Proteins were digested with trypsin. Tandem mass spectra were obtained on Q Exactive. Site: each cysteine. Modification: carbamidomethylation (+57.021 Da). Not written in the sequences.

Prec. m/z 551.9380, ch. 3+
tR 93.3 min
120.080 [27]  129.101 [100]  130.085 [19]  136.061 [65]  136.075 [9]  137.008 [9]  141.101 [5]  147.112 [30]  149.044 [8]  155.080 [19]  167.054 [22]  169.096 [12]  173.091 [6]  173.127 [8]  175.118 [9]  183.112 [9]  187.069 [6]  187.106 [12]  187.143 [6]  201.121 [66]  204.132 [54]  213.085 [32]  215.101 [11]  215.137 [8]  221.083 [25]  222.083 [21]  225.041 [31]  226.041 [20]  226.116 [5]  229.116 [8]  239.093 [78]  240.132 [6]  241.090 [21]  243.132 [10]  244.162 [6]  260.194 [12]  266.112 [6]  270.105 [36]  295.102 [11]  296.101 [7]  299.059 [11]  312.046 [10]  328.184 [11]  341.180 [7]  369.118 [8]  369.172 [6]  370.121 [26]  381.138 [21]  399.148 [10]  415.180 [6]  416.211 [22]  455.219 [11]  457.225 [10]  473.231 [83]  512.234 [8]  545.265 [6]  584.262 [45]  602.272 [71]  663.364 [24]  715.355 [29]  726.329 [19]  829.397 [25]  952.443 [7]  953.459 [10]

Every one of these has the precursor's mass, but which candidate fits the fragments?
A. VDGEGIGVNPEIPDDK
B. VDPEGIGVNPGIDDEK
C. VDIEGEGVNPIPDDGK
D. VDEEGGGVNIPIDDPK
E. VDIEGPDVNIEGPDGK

E, which is VDIEGPDVNIEGPDGK. Ion matches (b and y): 2 for A, 2 for B, 5 for C, 3 for D and 11 for E.

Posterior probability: 0.99
Fragment annotation:
129.10	y1-18
130.09	y1-17
147.11	y1
187.11	a2
204.13	y2
215.10	b2
270.11	internal-GPD
328.18	b3
369.17	internal-GPDV
399.15	internal-EGPD
415.18	internal-DIEG
416.21	y4
455.22	y5-18
457.23	b4
473.23	y5
584.26	y6-18
602.27	y6
715.36	y7
726.33	b7
829.40	y8